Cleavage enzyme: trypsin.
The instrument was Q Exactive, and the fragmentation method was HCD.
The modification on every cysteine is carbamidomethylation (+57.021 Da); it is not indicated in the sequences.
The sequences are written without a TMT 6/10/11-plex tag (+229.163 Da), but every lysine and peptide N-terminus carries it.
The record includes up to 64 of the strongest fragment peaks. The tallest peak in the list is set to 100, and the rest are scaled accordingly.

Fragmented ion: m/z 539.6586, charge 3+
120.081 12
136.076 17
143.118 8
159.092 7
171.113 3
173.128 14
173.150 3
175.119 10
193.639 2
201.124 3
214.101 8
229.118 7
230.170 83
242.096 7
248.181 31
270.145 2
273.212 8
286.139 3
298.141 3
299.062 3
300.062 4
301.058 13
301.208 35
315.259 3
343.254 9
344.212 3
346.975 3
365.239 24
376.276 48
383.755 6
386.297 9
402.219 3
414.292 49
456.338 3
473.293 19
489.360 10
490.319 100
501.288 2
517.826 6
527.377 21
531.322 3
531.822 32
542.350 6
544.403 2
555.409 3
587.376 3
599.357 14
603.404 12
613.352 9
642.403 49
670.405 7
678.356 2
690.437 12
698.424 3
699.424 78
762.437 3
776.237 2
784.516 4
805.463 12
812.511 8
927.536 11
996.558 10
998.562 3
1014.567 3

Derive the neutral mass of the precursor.
1615.954 Da, obtained as 3 × (m/z − 1.00728).

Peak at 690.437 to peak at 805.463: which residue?
Observed 115.026, residue mass 115.027, matched to aspartate (D).

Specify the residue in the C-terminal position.
That is lysine (K).

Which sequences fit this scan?
AILN(+0.98)GIDSINK
Assignment confidence: 99%

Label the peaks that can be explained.
  376.276 y1 +K
  490.319 y2 +N
  603.404 y3 +I
  690.437 y4 +S
  805.463 y5 +D
  301.208 b1 +A
  414.292 b2 +I
  527.377 b3 +L
  642.403 b4 +N(+0.98)
  699.424 b5 +G
  812.511 b6 +I
  927.536 b7 +D
  1014.567 b8 +S
  473.293 y2-NH3
  996.558 b8-H2O
  273.212 a1
  386.297 a2
  784.516 a6
  143.118 int(GI-CO)
  171.113 int(GI)
  173.128 int(SI-CO)
  201.124 int(SI)
  229.118 int(LN(+0.98))
  286.139 int(LN(+0.98)G)
  230.170 cleaved tag

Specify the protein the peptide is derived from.
Structural maintenance of chromosomes protein 3 (SMC3, Q9UQE7), residues 504 to 514.